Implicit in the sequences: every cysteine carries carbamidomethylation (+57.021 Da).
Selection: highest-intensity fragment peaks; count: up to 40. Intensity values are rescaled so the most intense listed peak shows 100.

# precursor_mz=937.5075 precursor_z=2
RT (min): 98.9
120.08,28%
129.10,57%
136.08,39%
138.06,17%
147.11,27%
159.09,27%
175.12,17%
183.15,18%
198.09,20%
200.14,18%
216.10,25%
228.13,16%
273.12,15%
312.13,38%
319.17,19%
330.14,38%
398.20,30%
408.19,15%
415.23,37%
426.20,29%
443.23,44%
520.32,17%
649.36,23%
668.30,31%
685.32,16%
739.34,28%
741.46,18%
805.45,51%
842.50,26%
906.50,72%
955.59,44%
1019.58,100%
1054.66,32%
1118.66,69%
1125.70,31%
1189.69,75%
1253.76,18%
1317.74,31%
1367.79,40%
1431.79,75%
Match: GGTNINQAVLTGVEM(+15.99)LLK, 0.99
Precursor mass error: +1.4 ppm
Matched intensity: 83%
Precursor neutral mass: 1873.000 Da
Order not shown by the fragments: G1-T3, G12-V13, M15-L17
Annotation:
120.08,28% "unknown"
129.10,57% "y1-H2O"
136.08,39% "unknown"
138.06,17% "unknown"
147.11,27% "y1"
159.09,27% "unknown"
175.12,17% "unknown"
183.15,18% "unknown"
198.09,20% "b3-H2O"
200.14,18% "internal-NI-CO"
216.10,25% "b3"
228.13,16% "internal-NI"
273.12,15% "internal-GTN"
312.13,38% "b4-H2O"
319.17,19% "unknown"
330.14,38% "b4"
398.20,30% "unknown"
408.19,15% "unknown"
415.23,37% "a5"
426.20,29% "b5-NH3"
443.23,44% "b5"
520.32,17% "y4"
649.36,23% "y5"
668.30,31% "b7-NH3"
685.32,16% "b7"
739.34,28% "b8-NH3"
741.46,18% "unknown"
805.45,51% "y7"
842.50,26% "y8-CH4SO"
906.50,72% "y8"
955.59,44% "y9-CH4SO"
1019.58,100% "y9"
1054.66,32% "y10-CH4SO"
1118.66,69% "y10"
1125.70,31% "y11-CH4SO"
1189.69,75% "y11"
1253.76,18% "y12-CH4SO"
1317.74,31% "y12"
1367.79,40% "y13-CH4SO"
1431.79,75% "y13"

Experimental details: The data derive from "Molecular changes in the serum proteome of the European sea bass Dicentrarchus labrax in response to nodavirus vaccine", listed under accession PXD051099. The sample was prepared from Dicentrarchus labrax. Experimental condition: material: blood serum. The protein sample was treated with trypsin for digestion. Analysis was carried out on Orbitrap Exploris 480.